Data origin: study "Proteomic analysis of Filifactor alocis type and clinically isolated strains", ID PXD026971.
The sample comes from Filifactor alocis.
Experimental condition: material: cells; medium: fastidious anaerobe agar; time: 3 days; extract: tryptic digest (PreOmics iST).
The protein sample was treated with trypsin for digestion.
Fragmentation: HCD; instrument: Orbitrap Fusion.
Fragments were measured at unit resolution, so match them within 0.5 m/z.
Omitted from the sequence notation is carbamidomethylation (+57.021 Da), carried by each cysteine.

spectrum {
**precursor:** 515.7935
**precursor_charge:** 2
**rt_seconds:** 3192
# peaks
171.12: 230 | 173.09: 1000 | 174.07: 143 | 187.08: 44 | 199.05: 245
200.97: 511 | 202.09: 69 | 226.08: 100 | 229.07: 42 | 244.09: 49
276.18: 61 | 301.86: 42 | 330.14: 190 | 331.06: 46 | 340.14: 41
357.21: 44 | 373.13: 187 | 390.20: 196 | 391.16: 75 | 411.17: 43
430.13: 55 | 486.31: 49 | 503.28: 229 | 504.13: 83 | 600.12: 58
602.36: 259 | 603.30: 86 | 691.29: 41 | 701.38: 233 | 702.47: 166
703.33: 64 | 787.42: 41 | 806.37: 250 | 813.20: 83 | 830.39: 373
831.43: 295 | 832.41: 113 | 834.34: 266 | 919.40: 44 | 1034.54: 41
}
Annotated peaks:
276.18 → y2 +EK
390.20 → y3 +N
503.28 → y4 +L
602.36 → y5 +V
301.86 → y5++
701.38 → y6 +V
830.39 → y7 +E
200.97 → b2 +SL
330.14 → b3 +E
373.13 → y3-NH3
486.31 → y4-NH3
411.17 → b4-H2O
173.09 → a2
504.13 → y4 M+1
603.30 → y5 M+1
Assignment: SLEVVLNEK
Reliability: near certain
Formula: C45H79N11O16; Theoretical neutral mass: 1029.5706 Da; Mass error: +1.8 ppm; Matched intensity: 57%; Cleavages seen: 6 of 8; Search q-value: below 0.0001; From protein: Elongation factor Ts (tsf, D6GRY0); Residues: 122-130; Species: Filifactor alocis; Measured neutral mass: 1029.572 Da